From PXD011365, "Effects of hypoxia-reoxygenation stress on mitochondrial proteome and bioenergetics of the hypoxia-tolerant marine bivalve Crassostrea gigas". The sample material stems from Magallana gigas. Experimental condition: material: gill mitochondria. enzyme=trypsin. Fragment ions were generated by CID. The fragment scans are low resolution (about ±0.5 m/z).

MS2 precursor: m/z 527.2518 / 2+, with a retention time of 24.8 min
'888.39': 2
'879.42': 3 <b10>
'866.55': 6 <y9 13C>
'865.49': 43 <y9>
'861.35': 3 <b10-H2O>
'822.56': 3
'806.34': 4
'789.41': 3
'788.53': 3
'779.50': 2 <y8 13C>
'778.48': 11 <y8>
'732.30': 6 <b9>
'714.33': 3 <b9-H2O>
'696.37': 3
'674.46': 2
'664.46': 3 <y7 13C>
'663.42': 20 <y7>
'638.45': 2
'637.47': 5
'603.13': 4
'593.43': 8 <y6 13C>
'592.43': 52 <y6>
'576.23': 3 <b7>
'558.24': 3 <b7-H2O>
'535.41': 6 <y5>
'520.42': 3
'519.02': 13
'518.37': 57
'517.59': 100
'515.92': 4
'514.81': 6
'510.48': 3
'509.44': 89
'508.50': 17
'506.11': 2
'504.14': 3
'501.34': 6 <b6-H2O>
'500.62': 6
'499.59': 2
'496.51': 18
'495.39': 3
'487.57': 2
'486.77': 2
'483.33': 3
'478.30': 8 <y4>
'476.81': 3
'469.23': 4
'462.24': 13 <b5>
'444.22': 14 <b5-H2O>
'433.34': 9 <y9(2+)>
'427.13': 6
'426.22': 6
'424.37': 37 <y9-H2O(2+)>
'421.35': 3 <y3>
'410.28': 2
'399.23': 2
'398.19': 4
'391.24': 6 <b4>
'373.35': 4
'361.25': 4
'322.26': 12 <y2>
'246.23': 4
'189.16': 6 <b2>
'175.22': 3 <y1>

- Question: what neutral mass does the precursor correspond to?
  In daltons, 1052.489, from (m/z − 1.00728) × 2.

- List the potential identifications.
  TSSDAGGGVFR
Match confidence: 0.99
Also possible: none in contention

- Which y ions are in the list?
  y1, y2, y3, y4, y5, y6, y7, y8 and y9.

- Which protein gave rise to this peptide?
  Neurexin-4 (CGI_10021955, K1Q109), residues 412 to 422 (shared; other genes: 1).

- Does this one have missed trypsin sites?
  There are none.

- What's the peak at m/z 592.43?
  The ion at m/z 592.43 is y6, corresponding to the last 6 residues (GGGVFR), charge 1+.